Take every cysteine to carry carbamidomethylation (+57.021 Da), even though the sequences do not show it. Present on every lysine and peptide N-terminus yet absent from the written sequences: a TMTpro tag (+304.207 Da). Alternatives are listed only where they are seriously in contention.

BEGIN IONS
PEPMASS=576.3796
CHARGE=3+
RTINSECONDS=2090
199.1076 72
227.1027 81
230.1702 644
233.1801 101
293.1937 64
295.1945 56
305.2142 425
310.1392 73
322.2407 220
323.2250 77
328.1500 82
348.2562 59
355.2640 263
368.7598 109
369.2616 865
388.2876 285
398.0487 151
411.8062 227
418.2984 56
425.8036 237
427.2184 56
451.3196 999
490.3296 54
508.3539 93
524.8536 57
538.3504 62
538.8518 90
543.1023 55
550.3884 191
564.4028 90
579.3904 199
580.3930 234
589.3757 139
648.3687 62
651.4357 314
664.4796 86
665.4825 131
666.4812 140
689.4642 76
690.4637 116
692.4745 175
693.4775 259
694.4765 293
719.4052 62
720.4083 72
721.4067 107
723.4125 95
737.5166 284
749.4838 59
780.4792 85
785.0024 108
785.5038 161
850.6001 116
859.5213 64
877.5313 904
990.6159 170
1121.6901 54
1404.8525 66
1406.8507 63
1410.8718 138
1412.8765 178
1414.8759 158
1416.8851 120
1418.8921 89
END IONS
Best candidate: KIPETVK (99%)
Precursor mass error: -0.3 ppm; Share of listed intensity explained: 45%; Cleavages seen: 6 of 6; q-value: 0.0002; Measured neutral mass: 1726.117 Da; Order taken from the database: none
Peaks accounted for: 305.21 is whole tag, 310.14 is internal PET-18, 328.15 is internal PET, 369.26 is b1^2, 425.80 is b2^2, 427.22 is internal PETV, 451.32 is y1, 538.85 is b4^2, 550.39 is y2, 589.38 is b5^2, 651.44 is y3, 737.52 is b1, 780.48 is y4, 850.60 is b2, 859.52 is y5-18, 877.53 is y5, 990.62 is y6

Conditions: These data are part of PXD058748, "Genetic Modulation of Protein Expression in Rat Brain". Organism of origin: Rattus norvegicus. The sample: material: whole brain. Proteolysis: trypsin. Spectra from Orbitrap Fusion, fragmentation method HCD.